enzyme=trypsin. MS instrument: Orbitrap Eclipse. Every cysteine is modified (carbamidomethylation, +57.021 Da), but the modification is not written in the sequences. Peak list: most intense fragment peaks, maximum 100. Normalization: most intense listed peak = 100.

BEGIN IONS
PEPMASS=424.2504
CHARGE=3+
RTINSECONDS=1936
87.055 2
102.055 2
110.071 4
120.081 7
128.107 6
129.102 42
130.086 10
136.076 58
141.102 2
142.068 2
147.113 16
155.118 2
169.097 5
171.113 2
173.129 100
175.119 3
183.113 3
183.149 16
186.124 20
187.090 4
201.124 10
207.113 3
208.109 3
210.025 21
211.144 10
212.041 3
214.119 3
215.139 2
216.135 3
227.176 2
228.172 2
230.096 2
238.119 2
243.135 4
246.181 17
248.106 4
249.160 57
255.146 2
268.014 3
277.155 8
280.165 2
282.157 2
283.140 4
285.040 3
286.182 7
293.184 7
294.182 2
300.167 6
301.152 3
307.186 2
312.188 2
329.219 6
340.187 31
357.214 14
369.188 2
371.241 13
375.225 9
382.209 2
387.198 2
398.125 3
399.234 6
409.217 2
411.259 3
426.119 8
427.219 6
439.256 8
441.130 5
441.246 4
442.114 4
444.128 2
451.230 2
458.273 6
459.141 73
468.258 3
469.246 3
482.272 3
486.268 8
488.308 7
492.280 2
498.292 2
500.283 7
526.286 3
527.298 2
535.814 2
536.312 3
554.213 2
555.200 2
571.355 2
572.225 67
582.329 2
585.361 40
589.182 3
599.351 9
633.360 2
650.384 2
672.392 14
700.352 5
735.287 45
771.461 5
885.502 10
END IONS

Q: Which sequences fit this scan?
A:
1) SIGKNVSPIEVK | 99%

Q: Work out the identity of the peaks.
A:
| m/z | ion |
|---|---|
| 147.113 | y1 |
| 246.181 | y2 |
| 375.225 | y3 |
| 488.308 | y4 |
| 585.361 | y5 |
| 293.184 | y5^2 |
| 672.392 | y6 |
| 771.461 | y7 |
| 885.502 | y8 |
| 535.814 | y10^2 |
| 201.124 | b2 |
| 500.283 | b5 |
| 599.351 | b6 |
| 129.102 | y1-H2O |
| 130.086 | y1-NH3 |
| 228.172 | y2-H2O |
| 357.214 | y3-H2O |
| 527.298 | y10-NH3^2 |
| 183.113 | b2-H2O |
| 482.272 | b5-H2O |
| 582.329 | b6-NH3 |
| 173.129 | a2 |
| 571.355 | a6 |
| 283.140 | int(NVS-H2O) |
| 300.167 | int(GKN) |
| 301.152 | int(NVS) |
| 340.187 | int(PIE) |
| 399.234 | int(GKNV) |
| 427.219 | int(SPIE) |
| 439.256 | int(PIEV) |
| 87.055 | N immonium |
| 102.055 | E immonium |

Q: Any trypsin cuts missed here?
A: Yes, 1: after K4.